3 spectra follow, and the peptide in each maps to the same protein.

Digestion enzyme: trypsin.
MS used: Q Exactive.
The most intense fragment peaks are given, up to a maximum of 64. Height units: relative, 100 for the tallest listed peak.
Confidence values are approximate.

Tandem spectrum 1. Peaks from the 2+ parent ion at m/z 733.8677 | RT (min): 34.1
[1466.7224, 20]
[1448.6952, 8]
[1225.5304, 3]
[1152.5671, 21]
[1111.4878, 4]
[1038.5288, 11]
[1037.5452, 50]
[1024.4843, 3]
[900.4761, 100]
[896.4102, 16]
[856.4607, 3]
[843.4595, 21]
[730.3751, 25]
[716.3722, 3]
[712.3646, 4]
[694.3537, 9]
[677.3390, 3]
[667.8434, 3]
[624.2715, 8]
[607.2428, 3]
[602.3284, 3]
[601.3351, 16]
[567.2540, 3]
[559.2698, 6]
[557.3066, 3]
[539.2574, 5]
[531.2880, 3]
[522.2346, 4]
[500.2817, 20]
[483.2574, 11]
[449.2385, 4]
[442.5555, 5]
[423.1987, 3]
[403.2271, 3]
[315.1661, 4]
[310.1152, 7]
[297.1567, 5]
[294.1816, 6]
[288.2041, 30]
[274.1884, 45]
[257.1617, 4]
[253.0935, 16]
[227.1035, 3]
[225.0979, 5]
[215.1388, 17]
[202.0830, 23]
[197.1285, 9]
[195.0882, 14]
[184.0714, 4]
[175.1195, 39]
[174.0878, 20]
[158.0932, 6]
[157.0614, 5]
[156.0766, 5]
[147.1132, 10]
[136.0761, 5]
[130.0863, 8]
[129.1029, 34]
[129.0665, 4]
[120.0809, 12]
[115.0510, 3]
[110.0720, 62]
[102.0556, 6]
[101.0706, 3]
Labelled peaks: 175.1195: y1 +R; 274.1884: y2 +V; 403.2271: y3 +E; 500.2817: y4 +P; 601.3351: y5 +T; 730.3751: y6 +E; 843.4595: y7 +I; 900.4761: y8 +G; 1037.5452: y9 +H; 1152.5671: y10 +D; 202.0830: b2 +NS; 315.1661: b3 +L; 567.2540: b5 +DH; 624.2715: b6 +G; 158.0932: y1-NH3; 257.1617: y2-NH3; 483.2574: y4-NH3; 712.3646: y6-H2O; 667.8434: y12-H2O^2+; 184.0714: b2-H2O; 297.1567: b3-H2O; 607.2428: b6-NH3; 174.0878: a2; 539.2574: a5; 1466.7224: precursor; 195.0882: internal HG; 225.0979: internal DH-CO; 227.1035: internal PE; 253.0935: internal DH; 310.1152: internal DHG; 423.1987: internal LDHG; 102.0556: immonium E; 110.0720: immonium H
Possible peptides:
1) NSLDHGIETPEVR [secure, 99%]

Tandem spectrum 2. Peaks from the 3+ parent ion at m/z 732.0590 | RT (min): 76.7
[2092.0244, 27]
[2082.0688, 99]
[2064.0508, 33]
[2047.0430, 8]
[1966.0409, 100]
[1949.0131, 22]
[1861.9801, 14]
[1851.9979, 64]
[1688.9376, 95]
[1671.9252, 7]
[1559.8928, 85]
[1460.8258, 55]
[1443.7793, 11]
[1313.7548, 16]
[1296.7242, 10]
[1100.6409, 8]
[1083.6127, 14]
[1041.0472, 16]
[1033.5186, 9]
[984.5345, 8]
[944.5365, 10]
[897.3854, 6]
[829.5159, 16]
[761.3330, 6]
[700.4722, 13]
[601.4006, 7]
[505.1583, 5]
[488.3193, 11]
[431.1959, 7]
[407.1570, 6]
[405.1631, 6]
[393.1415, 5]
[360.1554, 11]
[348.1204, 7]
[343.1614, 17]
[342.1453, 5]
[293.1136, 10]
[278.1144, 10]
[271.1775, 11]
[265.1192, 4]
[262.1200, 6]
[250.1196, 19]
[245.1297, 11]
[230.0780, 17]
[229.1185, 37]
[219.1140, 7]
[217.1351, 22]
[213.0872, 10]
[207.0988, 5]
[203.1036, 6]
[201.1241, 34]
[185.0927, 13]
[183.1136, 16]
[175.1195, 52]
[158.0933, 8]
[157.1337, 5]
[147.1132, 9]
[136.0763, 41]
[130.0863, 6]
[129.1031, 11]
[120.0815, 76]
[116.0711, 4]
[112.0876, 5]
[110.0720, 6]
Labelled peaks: 175.1195: y1 +R; 488.3193: y4 +SLL; 601.4006: y5 +I; 700.4722: y6 +V; 829.5159: y7 +E; 944.5365: y8 +D; 1100.6409: y9 +R; 1313.7548: y11 +NV; 1460.8258: y12 +F; 1559.8928: y13 +V; 1688.9376: y14 +E; 1851.9979: y15 +Y; 1966.0409: y16 +N; 1041.0472: y17^2+ +D; 229.1185: b2 +ID; 343.1614: b3 +N; 158.0933: y1-NH3; 271.1775: y2-NH3; 1083.6127: y9-NH3; 1296.7242: y11-NH3; 1949.0131: y16-NH3; 2064.0508: y17-NH3; 201.1241: a2; 230.0780: internal DN; 250.1196: internal NY-CO; 262.1200: internal FN; 265.1192: internal YE-CO; 278.1144: internal NY; 293.1136: internal YE; 393.1415: internal DNY; 407.1570: internal NYE; 112.0876: immonium R-NH3; 120.0815: immonium F; 136.0763: immonium Y
Possible peptides:
1) IDNYEVFNVRDEVISLLR [secure, 99%]

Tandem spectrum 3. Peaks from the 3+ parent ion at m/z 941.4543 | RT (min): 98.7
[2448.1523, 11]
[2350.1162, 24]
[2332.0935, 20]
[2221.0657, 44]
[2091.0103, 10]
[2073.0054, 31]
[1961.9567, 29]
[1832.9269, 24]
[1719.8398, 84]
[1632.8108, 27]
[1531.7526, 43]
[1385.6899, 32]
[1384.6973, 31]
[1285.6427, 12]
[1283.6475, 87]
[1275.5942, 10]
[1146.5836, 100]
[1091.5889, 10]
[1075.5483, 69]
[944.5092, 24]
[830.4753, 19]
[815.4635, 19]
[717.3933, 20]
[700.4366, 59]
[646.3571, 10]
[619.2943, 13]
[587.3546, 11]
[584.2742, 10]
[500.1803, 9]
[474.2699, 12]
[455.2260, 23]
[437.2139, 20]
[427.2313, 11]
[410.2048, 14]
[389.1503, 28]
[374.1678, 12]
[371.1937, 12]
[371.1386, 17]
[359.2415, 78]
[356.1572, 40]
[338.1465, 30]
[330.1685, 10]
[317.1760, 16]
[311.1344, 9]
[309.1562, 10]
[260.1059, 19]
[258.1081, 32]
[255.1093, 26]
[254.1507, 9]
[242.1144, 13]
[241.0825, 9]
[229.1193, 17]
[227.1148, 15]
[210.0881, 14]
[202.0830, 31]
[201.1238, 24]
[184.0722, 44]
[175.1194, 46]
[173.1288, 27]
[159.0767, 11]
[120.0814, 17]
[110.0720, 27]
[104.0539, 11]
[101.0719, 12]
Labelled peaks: 175.1194: y1 +R; 359.2415: y3 +AL; 474.2699: y4 +D; 587.3546: y5 +L; 700.4366: y6 +L; 815.4635: y7 +D; 944.5092: y8 +E; 1075.5483: y9 +M; 1146.5836: y10 +A; 1283.6475: y11 +H; 1384.6973: y12 +T; 1531.7526: y13 +F; 1632.8108: y14 +T; 1719.8398: y15 +S; 1832.9269: y16 +L; 1961.9567: y17 +E; 2221.0657: y19 +MQ; 2350.1162: y20 +E; 202.0830: b3 +GGS; 374.1678: b5 +AT; 2073.0054: y18-NH3; 184.0722: b3-H2O; 255.1093: b4-H2O; 356.1572: b5-H2O; 455.2260: b6-H2O; 584.2742: b7-H2O; 159.0767: internal SA; 173.1288: internal TV-CO; 201.1238: internal TV; 229.1193: internal VE; 258.1081: internal QE; 260.1059: internal MQ; 330.1685: internal TVE; 371.1386: internal EMQ-H2O; 371.1937: internal QEL; 389.1503: internal EMQ; 101.0719: immonium Q; 104.0539: immonium M; 110.0720: immonium H; 120.0814: immonium F; 1385.6899: y12 isotope
Possible peptides:
1) GGSATVEMQELSTFTHAMEDLLDALR [secure, 99%]

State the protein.
Chemotaxis protein CheA (cheA, A0A0B7GWL2, Treponema phagedenis).

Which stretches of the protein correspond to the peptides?
GGSATVEMQELSTFTHAMEDLLDALR (56-81), NSLDHGIETPEVR (508-520), IDNYEVFNVRDEVISLLR (674-691).

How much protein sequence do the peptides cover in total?
57 out of 789 residues (7%).